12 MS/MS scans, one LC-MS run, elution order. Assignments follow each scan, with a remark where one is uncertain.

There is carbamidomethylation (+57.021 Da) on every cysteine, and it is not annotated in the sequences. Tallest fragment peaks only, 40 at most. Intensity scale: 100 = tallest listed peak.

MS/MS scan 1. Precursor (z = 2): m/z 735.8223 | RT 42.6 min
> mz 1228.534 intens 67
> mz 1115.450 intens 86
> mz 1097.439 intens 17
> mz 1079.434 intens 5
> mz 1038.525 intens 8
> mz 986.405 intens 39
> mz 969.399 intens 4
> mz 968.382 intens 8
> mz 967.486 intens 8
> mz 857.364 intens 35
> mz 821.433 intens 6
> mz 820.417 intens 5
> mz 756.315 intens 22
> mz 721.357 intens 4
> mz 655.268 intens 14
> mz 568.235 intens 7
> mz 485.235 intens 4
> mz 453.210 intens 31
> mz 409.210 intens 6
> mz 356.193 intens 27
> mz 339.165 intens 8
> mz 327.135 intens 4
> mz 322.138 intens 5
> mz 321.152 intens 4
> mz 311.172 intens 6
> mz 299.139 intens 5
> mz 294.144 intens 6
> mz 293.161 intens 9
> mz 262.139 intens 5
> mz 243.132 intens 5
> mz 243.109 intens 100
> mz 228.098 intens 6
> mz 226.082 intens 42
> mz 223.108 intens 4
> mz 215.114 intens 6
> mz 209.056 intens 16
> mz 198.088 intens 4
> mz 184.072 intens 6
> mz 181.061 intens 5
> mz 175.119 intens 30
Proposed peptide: no reliable match

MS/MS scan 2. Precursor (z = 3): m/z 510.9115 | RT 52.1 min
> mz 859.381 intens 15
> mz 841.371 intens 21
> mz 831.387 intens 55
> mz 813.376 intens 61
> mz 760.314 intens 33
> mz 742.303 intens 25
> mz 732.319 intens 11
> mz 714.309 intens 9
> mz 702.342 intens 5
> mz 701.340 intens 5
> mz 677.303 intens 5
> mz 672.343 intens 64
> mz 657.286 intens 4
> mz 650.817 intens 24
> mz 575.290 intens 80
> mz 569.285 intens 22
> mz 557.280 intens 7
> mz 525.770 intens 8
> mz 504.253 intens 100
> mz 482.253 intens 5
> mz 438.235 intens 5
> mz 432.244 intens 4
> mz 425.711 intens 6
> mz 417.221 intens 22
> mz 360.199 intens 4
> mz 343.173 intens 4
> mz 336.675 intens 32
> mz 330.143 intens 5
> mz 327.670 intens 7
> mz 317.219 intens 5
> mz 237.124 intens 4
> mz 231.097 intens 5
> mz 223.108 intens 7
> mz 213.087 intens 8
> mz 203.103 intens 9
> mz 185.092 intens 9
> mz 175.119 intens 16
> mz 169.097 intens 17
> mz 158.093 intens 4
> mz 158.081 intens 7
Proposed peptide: no reliable match

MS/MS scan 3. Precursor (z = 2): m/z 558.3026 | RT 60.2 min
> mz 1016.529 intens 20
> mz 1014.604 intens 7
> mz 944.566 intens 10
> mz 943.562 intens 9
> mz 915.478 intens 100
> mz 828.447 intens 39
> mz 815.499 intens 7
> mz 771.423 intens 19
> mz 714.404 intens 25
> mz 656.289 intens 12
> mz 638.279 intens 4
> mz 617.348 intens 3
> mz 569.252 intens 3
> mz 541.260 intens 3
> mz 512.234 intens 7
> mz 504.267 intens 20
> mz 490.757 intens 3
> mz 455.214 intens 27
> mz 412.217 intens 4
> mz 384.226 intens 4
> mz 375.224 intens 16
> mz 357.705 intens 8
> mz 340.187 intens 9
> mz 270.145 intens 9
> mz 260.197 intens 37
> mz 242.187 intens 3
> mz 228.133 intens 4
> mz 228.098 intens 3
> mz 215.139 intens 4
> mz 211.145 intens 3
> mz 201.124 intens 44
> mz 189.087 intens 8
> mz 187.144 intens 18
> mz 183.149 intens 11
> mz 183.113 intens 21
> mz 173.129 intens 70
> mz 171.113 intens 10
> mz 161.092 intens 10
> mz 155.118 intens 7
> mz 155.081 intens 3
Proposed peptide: VTSGGPVE[+14.0157]DLK
Match confidence: low
Fragment assignments:
* 155.08 = int. GP
* 161.09 = int. TS-CO
* 173.13 = a2
* 183.11 = b2-H2O
* 189.09 = int. TS
* 201.12 = b2
* 242.19 = y2-H2O
* 260.20 = y2
* 270.15 = b3-H2O
* 340.19 = int. PVE[+14.0157]
* 357.71 = y6 2+
* 375.22 = y3
* 455.21 = int. PVE[+14.0157]D
* 617.35 = y5
* 714.40 = y6
* 771.42 = y7
* 828.45 = y8
* 915.48 = y9
* 1016.53 = y10

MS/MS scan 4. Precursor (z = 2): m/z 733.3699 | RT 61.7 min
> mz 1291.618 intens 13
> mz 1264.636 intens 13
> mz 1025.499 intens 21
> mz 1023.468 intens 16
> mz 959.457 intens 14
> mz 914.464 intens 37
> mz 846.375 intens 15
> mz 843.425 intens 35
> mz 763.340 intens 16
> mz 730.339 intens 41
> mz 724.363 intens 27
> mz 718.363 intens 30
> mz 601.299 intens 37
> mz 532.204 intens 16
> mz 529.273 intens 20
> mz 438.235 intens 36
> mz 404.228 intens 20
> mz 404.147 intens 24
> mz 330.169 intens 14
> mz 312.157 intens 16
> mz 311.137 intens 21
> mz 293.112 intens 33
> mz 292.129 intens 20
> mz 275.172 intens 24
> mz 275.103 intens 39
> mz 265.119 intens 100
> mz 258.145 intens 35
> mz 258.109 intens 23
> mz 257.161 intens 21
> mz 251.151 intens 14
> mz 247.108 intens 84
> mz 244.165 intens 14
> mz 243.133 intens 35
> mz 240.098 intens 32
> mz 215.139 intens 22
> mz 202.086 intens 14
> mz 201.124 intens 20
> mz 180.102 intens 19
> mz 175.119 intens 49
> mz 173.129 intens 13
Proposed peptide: no confident match

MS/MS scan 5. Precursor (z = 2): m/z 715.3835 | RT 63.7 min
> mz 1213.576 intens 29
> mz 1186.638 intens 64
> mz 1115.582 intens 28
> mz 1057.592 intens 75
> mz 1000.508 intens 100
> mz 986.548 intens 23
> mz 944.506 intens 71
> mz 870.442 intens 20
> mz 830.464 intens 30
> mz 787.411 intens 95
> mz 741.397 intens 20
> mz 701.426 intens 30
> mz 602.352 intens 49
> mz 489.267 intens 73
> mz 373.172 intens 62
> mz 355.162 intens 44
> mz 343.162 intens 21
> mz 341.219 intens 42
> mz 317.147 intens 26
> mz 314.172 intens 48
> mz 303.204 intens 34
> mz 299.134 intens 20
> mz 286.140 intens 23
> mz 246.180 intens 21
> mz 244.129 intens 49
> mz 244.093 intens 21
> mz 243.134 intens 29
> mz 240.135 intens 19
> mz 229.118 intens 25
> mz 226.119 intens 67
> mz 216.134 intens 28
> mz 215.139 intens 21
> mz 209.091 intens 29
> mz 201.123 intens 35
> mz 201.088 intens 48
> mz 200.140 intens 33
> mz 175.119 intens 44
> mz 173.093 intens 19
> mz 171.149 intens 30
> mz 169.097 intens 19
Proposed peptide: AELEAKPWISER picked at isotope +1
Match confidence: high
Fragment assignments:
* 173.09 = a2
* 175.12 = y1
* 201.09 = b2
* 314.17 = b3
* 787.41 = y6
* 986.55 = y8
* 1115.58 = y9

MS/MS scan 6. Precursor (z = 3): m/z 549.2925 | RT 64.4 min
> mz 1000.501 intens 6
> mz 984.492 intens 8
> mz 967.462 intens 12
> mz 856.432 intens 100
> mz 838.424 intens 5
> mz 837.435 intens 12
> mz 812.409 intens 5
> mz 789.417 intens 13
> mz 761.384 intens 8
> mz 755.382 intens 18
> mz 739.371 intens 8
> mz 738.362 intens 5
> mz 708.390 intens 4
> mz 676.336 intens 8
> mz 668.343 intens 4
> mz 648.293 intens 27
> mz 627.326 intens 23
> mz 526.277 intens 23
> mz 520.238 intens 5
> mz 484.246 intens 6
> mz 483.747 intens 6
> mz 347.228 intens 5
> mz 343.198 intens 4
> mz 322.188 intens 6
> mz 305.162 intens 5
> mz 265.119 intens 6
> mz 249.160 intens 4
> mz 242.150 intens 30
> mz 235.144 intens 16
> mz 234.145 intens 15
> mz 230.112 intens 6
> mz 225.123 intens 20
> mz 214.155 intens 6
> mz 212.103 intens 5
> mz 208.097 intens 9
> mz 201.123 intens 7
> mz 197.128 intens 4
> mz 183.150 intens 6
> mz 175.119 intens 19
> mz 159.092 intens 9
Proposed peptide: KVSMIDLPLGATEDR picked at isotope +1
Match confidence: moderate
Fragment assignments:
* 175.12 = y1
* 520.24 = y4
* 648.29 = y6
* 761.38 = y7

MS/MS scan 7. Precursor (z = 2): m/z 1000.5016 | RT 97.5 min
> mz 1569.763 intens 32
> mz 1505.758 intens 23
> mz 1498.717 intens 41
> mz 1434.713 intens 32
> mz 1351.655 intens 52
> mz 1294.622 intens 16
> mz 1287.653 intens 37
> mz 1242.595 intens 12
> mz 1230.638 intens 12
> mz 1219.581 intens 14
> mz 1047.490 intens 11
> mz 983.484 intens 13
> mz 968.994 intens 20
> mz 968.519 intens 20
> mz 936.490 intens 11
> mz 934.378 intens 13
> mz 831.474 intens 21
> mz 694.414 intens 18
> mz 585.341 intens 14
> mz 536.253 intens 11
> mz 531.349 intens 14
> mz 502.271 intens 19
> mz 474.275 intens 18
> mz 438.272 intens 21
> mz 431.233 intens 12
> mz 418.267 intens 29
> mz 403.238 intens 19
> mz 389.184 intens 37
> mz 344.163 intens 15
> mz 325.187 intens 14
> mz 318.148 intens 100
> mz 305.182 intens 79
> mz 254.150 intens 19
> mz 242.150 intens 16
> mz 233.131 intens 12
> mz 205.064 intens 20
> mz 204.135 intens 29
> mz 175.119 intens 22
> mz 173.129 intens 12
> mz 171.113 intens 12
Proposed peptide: LAMIAFGGMM[+15.9949]QHYLLTGK picked at isotope +2
Match confidence: low
Also possible: LAMIAFGGM[+15.9949]MQHYLLTGK picked at isotope +2, low
Fragment assignments (best match):
* 204.14 = y2
* 305.18 = y3
* 418.27 = y4
* 531.35 = y5
* 694.41 = y6
* 831.47 = y7
* 1230.64 = y11-CH4SO
* 1287.65 = y12-CH4SO
* 1294.62 = y11
* 1351.66 = y12
* 1434.71 = y13-CH4SO
* 1498.72 = y13
* 1505.76 = y14-CH4SO
* 1569.76 = y14

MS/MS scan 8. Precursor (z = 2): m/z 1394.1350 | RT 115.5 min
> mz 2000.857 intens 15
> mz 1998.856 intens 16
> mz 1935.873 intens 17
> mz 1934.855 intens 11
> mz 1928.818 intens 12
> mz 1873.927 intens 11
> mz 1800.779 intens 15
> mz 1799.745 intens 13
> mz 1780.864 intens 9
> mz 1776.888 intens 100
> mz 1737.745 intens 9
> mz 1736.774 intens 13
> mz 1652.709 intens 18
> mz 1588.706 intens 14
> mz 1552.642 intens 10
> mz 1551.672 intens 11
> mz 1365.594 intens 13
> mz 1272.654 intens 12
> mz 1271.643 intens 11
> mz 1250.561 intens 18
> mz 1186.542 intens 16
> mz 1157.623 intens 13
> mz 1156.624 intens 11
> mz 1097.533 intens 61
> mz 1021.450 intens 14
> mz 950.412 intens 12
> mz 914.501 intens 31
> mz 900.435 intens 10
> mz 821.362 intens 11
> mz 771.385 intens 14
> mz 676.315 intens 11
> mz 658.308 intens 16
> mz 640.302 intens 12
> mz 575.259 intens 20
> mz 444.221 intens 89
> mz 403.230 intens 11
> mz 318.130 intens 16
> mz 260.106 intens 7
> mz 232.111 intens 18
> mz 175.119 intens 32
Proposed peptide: not identified

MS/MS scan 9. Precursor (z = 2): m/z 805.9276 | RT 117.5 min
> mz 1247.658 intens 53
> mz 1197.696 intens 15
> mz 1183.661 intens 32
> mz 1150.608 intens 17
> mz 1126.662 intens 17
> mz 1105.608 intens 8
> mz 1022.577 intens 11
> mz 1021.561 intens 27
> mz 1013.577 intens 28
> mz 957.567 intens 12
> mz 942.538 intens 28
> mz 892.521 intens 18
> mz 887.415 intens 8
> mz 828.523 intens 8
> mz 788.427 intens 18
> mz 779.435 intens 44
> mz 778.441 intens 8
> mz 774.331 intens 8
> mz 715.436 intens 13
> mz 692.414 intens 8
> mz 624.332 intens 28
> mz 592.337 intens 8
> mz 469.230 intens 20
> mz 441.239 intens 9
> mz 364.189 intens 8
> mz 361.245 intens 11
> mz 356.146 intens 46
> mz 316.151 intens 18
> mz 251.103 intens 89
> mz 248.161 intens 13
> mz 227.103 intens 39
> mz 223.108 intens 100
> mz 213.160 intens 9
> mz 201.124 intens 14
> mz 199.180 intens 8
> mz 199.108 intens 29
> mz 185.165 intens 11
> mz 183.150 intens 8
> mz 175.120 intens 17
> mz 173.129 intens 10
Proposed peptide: PTSTTTTAATKAM[+15.9949]RR picked at isotope +1
Match confidence: low
Fragment assignments:
* 175.12 = y1
* 199.11 = b2
* 778.44 = y6
* 1021.56 = y9

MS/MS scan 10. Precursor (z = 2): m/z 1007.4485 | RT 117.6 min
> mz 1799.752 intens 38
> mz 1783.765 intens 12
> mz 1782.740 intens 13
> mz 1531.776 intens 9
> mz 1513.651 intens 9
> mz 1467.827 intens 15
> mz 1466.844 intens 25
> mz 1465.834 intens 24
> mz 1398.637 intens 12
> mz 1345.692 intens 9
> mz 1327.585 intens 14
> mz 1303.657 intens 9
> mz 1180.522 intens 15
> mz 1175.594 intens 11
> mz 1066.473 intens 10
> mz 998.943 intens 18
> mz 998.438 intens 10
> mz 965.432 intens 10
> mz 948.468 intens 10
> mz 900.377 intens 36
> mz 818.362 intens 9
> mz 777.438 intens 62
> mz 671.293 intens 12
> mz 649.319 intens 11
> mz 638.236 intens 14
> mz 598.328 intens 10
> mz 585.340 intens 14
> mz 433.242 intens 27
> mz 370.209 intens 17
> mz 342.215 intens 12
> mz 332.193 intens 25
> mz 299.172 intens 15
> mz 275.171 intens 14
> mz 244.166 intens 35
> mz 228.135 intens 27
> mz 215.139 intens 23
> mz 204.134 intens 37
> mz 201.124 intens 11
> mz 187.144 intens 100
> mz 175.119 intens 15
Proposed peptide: no reliable match

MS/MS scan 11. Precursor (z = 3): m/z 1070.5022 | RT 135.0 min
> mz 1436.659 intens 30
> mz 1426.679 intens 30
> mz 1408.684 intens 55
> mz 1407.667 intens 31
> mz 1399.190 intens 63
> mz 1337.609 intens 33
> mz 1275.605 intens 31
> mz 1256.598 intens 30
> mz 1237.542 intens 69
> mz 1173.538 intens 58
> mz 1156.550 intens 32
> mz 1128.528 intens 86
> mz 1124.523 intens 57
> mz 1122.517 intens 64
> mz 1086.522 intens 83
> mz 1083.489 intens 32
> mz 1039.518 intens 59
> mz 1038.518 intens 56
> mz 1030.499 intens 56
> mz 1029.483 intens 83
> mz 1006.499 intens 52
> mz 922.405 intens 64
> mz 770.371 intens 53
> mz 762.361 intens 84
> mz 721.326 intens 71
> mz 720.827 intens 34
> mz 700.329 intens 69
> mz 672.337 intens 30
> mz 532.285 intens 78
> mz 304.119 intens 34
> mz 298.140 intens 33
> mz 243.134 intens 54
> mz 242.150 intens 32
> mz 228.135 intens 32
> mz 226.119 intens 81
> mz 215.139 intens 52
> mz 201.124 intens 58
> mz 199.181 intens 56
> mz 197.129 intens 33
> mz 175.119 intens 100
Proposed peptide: ENGHSYTEIVNESVIEAVDSLCPYM[+15.9949]HAK picked at isotope +1
Match confidence: low
Also possible: EN[+0.9840]GHSYTEIVNESVIEAVDSLCPYM[+15.9949]HAK, very low
Fragment assignments (best match):
* 201.12 = y2-NH3
* 762.36 = y6
* 922.41 = y7
* 1122.52 = y9
* 1237.54 = y10
* 1407.67 = y12

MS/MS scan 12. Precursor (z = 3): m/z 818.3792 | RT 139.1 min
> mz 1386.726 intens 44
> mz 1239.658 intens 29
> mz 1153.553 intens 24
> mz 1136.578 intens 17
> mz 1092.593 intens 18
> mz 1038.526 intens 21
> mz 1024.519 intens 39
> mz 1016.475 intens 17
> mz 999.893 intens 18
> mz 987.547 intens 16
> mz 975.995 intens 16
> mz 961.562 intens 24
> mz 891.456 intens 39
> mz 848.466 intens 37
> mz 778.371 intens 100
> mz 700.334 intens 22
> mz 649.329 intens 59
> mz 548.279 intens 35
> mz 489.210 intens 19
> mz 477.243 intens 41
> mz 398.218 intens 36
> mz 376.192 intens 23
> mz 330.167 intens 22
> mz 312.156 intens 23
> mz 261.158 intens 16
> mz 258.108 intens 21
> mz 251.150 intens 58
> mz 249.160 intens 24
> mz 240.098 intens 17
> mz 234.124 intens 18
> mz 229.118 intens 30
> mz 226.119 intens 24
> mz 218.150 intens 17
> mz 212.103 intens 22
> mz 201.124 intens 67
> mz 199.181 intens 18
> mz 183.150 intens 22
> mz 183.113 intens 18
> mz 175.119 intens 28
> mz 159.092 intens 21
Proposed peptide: not identified

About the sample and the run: The peptides come from proteins digested with trypsin. MS/MS acquired on Q Exactive.